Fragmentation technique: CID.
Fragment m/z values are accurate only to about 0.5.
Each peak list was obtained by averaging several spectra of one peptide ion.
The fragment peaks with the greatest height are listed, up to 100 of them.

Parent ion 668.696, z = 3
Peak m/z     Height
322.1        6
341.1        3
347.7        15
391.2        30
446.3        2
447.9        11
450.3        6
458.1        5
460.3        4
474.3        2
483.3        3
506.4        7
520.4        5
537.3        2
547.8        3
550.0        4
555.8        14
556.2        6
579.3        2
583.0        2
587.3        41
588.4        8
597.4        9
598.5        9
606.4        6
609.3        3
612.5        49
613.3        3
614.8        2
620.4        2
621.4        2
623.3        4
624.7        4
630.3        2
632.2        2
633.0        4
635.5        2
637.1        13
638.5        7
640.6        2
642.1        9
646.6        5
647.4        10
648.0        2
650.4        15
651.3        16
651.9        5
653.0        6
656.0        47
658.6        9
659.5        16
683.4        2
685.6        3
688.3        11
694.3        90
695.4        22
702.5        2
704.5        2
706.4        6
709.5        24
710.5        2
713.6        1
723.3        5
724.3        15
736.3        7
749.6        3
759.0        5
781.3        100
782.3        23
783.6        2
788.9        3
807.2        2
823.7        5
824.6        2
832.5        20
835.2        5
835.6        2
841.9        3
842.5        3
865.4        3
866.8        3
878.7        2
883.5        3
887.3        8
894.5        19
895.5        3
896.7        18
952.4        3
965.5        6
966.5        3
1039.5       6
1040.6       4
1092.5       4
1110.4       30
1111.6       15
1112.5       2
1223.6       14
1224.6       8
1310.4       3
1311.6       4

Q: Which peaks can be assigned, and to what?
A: 322.1 (y(2)), 341.1 (b(3)), 347.7 (y(5)²⁺), 391.2 (y(6)²⁺), 447.9 (y(7)²⁺), 450.3 (y(3)), 483.3 (y(8)²⁺), 555.8 (b(10)²⁺), 587.3 (b(5)), 588.4 (b(5)+i), 597.4 (y(4)), 612.5 (b(11)²⁺), 656.0 (b(12)²⁺), 658.6 (y(11)²⁺), 688.3 (b(6)), 694.3 (y(5)), 695.4 (y(5)+i), 709.5 (y(12)²⁺), 759.0 (y(13)²⁺), 781.3 (y(6)), 782.3 (y(6)+i), 832.5 (y(14)²⁺), 841.9 (b(15)²⁺), 894.5 (y(7)), 895.5 (y(7)+i), 896.7 (y(15)²⁺), 965.5 (y(8)), 966.5 (y(8)+i), 1039.5 (b(9)), 1040.6 (b(9)+i), 1092.5 (b(10)-H2O), 1110.4 (b(10)), 1111.6 (b(10)+i), 1223.6 (b(11)), 1224.6 (b(11)+i)

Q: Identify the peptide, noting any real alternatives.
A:
#1 VLQFVTFGFAISPFQFR [0.99]